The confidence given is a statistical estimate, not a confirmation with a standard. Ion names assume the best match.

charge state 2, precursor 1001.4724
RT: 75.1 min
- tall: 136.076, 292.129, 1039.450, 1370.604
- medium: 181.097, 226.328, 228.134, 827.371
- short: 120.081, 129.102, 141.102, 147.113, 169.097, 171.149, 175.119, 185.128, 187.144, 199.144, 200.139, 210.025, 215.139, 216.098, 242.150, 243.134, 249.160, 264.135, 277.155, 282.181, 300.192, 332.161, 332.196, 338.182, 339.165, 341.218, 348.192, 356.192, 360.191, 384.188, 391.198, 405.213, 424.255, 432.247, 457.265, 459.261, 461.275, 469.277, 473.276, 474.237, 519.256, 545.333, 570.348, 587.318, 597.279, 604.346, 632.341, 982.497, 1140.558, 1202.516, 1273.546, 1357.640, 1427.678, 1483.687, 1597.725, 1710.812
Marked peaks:
m/z 136.076: imm(Y)
m/z 141.102: int(PA-CO)
m/z 169.097: int(PA)
m/z 175.119: y1
m/z 200.139: int(LN-CO)
m/z 228.134: int(LN)
m/z 242.150: int(QL)
m/z 264.135: a2
m/z 282.181: int(LPA)
m/z 292.129: b2
m/z 332.161: int(PAY)
m/z 338.182: y2
m/z 341.218: int(LNL)
m/z 356.192: int(QLN)
m/z 405.213: b3
m/z 469.277: int(QLNL)
m/z 519.256: b4
m/z 597.279: y4
m/z 604.346: a5
m/z 632.341: b5
m/z 827.371: y6
m/z 1039.450: y8
m/z 1202.516: y9
m/z 1273.546: y10
m/z 1370.604: y11
m/z 1483.687: y12
m/z 1597.725: y13
m/z 1710.812: y14
Proposed peptide: YQLNLPAYPDTEC(cam)VYR 0.99
Modified residues: carbamidomethylation on C13 | Monoisotopic mass: 2000.9302 Da | Bonds covered: 11 of 15 | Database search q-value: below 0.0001 | Observed mass: 2000.930 Da | Order not shown by the fragments: Y1-Q2, P9-D10, T11-E12, C13-V14

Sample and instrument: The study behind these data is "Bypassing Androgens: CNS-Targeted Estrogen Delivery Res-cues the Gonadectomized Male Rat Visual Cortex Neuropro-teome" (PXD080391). The sample was prepared from Rattus norvegicus. Recorded for this sample: strain: Brown Norway; material: visual cortex. Enzymatic digestion was performed using trypsin. What were the spectra measured on? Orbitrap Exploris 480.